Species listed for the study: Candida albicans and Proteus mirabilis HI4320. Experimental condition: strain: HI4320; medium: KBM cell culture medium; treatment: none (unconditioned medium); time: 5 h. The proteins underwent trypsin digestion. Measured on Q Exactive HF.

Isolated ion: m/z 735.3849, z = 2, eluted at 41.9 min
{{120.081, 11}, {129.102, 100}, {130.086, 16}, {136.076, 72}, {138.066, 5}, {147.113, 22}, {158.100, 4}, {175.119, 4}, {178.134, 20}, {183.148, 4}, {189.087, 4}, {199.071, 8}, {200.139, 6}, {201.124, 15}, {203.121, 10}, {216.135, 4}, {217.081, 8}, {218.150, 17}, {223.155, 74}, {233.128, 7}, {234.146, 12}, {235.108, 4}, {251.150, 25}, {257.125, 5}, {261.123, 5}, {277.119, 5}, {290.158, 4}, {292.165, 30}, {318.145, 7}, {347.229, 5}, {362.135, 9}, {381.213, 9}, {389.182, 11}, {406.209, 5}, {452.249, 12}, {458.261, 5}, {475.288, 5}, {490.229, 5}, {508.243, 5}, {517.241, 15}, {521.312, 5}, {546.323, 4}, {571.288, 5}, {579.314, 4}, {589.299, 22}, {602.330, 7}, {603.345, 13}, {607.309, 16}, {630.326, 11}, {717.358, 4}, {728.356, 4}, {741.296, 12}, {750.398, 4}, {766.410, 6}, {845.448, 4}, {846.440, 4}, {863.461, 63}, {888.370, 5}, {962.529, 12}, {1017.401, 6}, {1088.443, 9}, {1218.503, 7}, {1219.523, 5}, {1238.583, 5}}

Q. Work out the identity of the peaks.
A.
* 147.113 = y1
* 234.146 = y2
* 347.229 = y3
* 475.288 = y4
* 546.323 = y5
* 603.345 = y6
* 766.410 = y7
* 863.461 = y8
* 962.529 = y9
* 217.081 = b2
* 508.243 = b4
* 607.309 = b5
* 129.102 = y1-H2O
* 130.086 = y1-NH3
* 216.135 = y2-H2O
* 458.261 = y4-NH3
* 845.448 = y8-H2O
* 846.440 = y8-NH3
* 199.071 = b2-H2O
* 362.135 = b3-H2O
* 490.229 = b4-H2O
* 589.299 = b5-H2O
* 189.087 = a2
* 579.314 = a5
* 257.125 = internal GAQ
* 318.145 = internal PYG
* 389.182 = internal PYGA
* 517.241 = internal PYGAQ
* 630.326 = internal PYGAQL
* 136.076 = imm(Y)

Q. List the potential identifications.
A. ESYKVPYGAQLSK 99%
Probably mixed in: HIGGC(cam)TDFEAYAK [z=2] - y2 218.150, b2 251.150, y3 381.213, y4 452.249, b7 741.296, b8 888.370, b10 1088.443, y11 1218.503